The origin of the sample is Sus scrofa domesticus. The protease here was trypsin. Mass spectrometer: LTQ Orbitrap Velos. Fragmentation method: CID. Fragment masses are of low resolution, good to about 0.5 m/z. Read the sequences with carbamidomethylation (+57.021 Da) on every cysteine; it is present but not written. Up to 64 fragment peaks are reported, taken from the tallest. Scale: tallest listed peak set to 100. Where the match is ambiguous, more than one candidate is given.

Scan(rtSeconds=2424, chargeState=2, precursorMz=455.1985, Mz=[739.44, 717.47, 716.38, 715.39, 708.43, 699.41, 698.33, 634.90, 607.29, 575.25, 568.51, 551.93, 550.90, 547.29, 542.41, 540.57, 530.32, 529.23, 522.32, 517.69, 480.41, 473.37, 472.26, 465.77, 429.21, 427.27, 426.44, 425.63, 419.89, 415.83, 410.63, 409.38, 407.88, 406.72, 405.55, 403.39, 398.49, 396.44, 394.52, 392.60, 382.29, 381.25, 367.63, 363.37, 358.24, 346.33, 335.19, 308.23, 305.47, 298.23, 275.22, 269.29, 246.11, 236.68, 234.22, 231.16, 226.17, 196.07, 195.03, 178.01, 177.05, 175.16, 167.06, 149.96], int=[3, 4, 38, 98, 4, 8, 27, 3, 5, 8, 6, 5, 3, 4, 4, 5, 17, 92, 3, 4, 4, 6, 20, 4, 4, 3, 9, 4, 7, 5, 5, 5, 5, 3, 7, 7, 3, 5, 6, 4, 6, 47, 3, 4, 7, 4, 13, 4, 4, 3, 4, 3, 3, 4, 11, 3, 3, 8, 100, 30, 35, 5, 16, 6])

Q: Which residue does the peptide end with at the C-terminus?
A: Arginine [R].

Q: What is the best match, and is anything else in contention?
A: GHWGHCR, probability 0.99

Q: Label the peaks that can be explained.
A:
175.16: y1
335.19: y2
472.26: y3
529.23: y4
715.39: y5
195.03: b2
381.25: b3
575.25: b5
698.33: y5-NH3
177.05: b2-H2O
167.06: a2
382.29: b3 iso1
473.37: y3 iso1
530.32: y4 iso1
699.41: y5-NH3 iso1
716.38: y5 iso1